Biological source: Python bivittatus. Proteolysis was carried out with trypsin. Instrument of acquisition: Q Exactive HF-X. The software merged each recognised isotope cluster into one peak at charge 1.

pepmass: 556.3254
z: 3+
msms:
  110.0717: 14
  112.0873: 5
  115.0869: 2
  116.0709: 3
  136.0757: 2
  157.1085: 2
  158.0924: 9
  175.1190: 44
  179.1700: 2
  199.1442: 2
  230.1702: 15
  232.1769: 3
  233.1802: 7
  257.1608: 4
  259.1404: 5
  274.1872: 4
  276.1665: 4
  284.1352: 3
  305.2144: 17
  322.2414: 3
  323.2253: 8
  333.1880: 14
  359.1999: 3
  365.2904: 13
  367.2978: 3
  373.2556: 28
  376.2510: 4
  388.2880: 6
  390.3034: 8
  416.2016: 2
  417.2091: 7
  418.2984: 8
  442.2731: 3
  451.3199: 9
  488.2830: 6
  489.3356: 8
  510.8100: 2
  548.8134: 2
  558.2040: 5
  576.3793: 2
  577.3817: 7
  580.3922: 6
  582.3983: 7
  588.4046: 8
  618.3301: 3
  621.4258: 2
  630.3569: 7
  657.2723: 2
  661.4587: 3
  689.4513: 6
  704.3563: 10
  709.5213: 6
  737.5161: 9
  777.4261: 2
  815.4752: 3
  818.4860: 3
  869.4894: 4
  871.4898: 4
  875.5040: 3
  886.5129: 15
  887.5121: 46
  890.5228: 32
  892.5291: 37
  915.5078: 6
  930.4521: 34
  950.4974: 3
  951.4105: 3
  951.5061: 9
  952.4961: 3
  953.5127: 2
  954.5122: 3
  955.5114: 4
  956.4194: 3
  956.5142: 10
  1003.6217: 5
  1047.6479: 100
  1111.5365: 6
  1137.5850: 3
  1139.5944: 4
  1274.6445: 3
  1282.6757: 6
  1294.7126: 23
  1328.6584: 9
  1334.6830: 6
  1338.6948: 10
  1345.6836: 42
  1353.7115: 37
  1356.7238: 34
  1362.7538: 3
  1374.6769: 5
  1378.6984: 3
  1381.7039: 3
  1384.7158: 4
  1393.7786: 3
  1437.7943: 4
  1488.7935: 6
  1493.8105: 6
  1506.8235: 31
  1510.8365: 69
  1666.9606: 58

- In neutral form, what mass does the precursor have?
  1665.954 Da, found by subtracting 1.00728 from the m/z and multiplying the difference by 3.

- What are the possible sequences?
  [TMTpro]-K[TMTpro]PESEDVVR - 0.99

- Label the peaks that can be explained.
  112.0873 imm R-NH3, 157.1085 y1-H2O, 158.0924 y1-NH3, 175.1190 y1, 257.1608 y2-NH3, 274.1872 y2, 305.2144 cleaved tag, 373.2556 y3, 488.2830 y4, 704.3563 y6, 709.5213 a1, 737.5161 b1, 930.4521 y8, 1294.7126 b6, 1393.7786 b7, 1666.9606 prec

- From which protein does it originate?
  SH3 and multiple ankyrin repeat domains protein 3 (SHANK3, A0A9F5JB08), residues 111 to 119.

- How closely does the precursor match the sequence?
  Error -0.2 ppm vs. calculated m/z 556.3255.